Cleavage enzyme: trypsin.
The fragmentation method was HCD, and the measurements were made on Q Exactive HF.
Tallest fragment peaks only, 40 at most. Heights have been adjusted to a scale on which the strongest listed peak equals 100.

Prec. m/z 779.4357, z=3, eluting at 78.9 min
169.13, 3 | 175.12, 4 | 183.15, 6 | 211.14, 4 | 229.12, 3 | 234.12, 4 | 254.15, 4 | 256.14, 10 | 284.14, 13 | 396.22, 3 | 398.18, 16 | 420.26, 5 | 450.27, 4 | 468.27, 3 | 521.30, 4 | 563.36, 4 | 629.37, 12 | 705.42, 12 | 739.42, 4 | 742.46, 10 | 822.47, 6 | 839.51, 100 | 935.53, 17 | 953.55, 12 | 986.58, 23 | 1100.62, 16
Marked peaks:
175.12 → y(1)
629.37 → y(5)
742.46 → y(6)
839.51 → y(7)
420.26 → y(7) 2+
986.58 → y(8)
1100.62 → y(9)
211.14 → b(2)
563.36 → b(6)
705.42 → b(8)
953.55 → b(10)
822.47 → y(7)-NH3
935.53 → b(10)-H2O
183.15 → a(2)
254.15 → internal-PVG
256.14 → internal-PW-CO
284.14 → internal-PW
398.18 → internal-PWN
450.27 → internal-PVGPV
521.30 → internal-PVGPVA
Suggested sequence: LPVGPVAAFTPWNFPINQIVR - 99%
Modifications: none | Molecular formula: C113H170N28O26 | Monoisotopic mass: 2335.2841 Da | Error: +0.5 ppm | Residues whose order the peaks leave open: L1-P2, V3-V6, F9-T10, P11-W12, N17-V20